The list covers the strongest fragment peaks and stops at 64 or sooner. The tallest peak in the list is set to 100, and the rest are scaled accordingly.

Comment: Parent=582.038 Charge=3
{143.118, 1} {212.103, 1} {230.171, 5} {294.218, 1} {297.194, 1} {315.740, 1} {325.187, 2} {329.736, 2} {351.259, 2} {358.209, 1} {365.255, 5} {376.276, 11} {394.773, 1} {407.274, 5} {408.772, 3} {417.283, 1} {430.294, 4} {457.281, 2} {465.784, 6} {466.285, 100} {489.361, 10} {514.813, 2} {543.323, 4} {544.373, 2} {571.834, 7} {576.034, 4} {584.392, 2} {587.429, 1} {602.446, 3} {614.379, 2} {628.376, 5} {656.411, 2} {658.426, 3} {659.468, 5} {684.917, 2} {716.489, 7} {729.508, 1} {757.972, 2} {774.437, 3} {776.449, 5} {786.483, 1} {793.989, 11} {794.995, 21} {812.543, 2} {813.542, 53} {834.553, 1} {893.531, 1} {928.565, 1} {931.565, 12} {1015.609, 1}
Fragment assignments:
- 376.276: y(1) +K(tmt)
- 489.361: y(2) +L
- 602.446: y(3) +L
- 659.468: y(4) +G
- 716.489: y(5) +G
- 813.542: y(6) +P
- 407.274: y(6)²⁺
- 928.565: y(7) +D
- 1015.609: y(8) +S
- 587.429: b(1) +(tmt)-K(tmt)
- 294.218: b(1)²⁺
- 329.736: b(2)²⁺ +A
- 729.508: b(3) +A
- 365.255: b(3)²⁺
- 408.772: b(4)²⁺ +S
- 931.565: b(5) +D
- 466.285: b(5)²⁺
- 514.813: b(6)²⁺ +P
- 543.323: b(7)²⁺ +G
- 571.834: b(8)²⁺ +G
- 628.376: b(9)²⁺ +L
- 684.917: b(10)²⁺ +L
- 457.281: b(5)-H2O²⁺
- 576.034: parent-H2O³⁺
- 212.103: int. PGG
- 325.187: int. PGGL
- 230.171: tag ion
Rank 1: (tmt)-K(tmt)AASDPGGLLK(tmt) (99%)
Molecular formula: C70[13C]12H141N16[15N]3O21
Calculated mass: 1743.0863 Da
Share of listed intensity explained: 77%
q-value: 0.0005
From protein: Fungal lipase-type domain-containing protein (CHLRE_09g390615v5, A0A2K3DE56)
Location: 385-395
Organism: Chlamydomonas reinhardtii

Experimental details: Derived from Chlamydomonas reinhardtii. Sample details: material: extracellular vesicles from culture medium. Digestion enzyme: trypsin. Acquisition: HCD on Orbitrap Fusion.